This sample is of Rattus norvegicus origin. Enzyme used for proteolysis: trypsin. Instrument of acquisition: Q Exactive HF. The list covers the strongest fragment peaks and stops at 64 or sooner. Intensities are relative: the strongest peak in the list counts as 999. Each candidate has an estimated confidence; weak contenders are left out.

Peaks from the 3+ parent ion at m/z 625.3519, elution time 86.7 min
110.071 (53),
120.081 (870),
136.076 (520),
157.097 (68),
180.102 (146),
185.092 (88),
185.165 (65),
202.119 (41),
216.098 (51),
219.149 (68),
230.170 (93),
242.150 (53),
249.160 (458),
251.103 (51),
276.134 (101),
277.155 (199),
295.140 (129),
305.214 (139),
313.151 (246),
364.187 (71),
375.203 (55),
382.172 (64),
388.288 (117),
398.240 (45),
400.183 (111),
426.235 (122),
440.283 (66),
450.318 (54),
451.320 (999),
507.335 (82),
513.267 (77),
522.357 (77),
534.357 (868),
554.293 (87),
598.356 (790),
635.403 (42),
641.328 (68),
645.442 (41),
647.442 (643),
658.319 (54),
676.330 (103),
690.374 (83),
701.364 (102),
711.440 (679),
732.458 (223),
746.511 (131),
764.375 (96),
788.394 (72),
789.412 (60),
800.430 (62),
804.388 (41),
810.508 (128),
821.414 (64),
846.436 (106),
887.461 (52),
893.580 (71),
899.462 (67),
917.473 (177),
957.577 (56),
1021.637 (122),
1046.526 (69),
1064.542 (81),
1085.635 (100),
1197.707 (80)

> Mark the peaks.
451.320,y1+
120.081,immonium F
534.357,y2-CH4SO+
598.356,y2+
711.440,y3+
647.442,y3-CH4SO+
136.076,immonium Y
249.160,a2+
313.151,internal PSQ
277.155,b2+
917.473,b9+
305.214,whole tag
746.511,y4-CH4SO+
295.140,internal PSQ-H2O
810.508,y4+
1021.637,y7-CH4SO+
426.235,internal PSQI
400.183,internal SPSQ
846.436,b8+
676.330,b6+
276.134,internal GAF
1085.635,y7+
185.092,internal SP
554.293,internal PSQIGA
1064.542,b10+
364.187,b3+
893.580,y5-CH4SO+
1046.526,b10-H2O+
157.097,internal SP-CO
899.462,b9-H2O+
789.412,b7+
957.577,y5+
375.203,internal GAFV
658.319,b6-H2O+
242.150,internal QI
251.103,internal YS
216.098,internal SQ

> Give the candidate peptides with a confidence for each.
1. LYSPSQIGAFVLM[Oxidation]K[TMTpro]	0.99

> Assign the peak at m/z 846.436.
m/z 846.436 is labelled b8+, which refers to the first 8 residues (LYSPSQIG), charge 1+.

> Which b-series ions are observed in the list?
b2, b3, b6, b7, b8, b9 and b10.

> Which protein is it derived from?
Stress-70 protein, mitochondrial (Hspa9, P48721), residues 160 to 173.

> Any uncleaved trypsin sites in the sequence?
None present.